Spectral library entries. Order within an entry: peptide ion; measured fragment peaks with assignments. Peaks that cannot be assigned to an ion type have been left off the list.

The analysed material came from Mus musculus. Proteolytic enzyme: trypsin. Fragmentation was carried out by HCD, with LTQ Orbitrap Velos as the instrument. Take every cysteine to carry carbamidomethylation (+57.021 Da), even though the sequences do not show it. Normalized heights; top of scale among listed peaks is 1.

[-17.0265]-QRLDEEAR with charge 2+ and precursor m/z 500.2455
84.045 (0.150) <a1>;
86.097 (0.545) <immonium L/I>;
101.071 (0.126) <immonium Q>;
102.055 (0.101) <immonium E>;
112.087 (0.192) <immonium R-NH3>;
158.092 (0.206) <y1-NH3>;
175.119 (1.000) <y1>;
229.130 (0.100) <y2-NH3>;
246.155 (0.560) <y2>;
268.137 (0.278) <b2>;
496.255 (0.200) <b4>;
504.240 (0.162) <y4>;
619.271 (0.132) <y5>;
732.365 (0.138) <y6>;
754.339 (0.128) <b6>
Confidence in the match: 99%

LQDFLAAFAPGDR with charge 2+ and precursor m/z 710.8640
101.070 (0.194) <immonium Q>;
120.080 (0.832) <immonium F>;
175.118 (1.000) <y1>;
242.145 (0.418) <b2>;
340.142 (0.238) <b3-NH3>;
357.176 (0.452) <b3>;
427.188 (0.468) <y4-NH3>;
444.215 (0.471) <y4>;
515.253 (0.342) <y5>;
662.320 (0.340) <y6>;
733.357 (0.412) <y7>;
804.403 (0.969) <y8>;
917.498 (0.273) <y9>;
1179.564 (0.218) <y11>
Confidence in the match: 99%

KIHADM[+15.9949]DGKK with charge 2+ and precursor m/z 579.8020
84.081 (0.533) <immonium K-NH3>;
86.097 (0.041) <immonium L/I>;
101.108 (0.063) <a1>;
110.071 (0.260) <immonium H>;
129.102 (1.000) <y1-H2O>;
130.086 (0.183) <y1-NH3>;
147.112 (0.236) <y1>;
214.192 (0.039) <a2>;
224.176 (0.059) <b2-H2O>;
242.184 (0.042) <b2>;
275.208 (0.044) <y2>;
324.130 (0.062) <internal HAD>;
332.229 (0.158) <y3>;
361.234 (0.065) <b3-H2O>;
362.221 (0.033) <b3-NH3>;
379.248 (0.067) <b3>;
427.210 (0.233) <y8-CH4SO^2+>;
459.210 (0.192) <y8^2+>;
530.296 (0.079) <y5-CH4SO>;
547.795 (0.064) <p-CH4SO^2+>;
565.302 (0.035) <b5>;
594.285 (0.046) <y5>;
709.311 (0.052) <y6>;
780.353 (0.123) <y7>;
853.414 (0.133) <y8-CH4SO>
Confidence in the match: 99%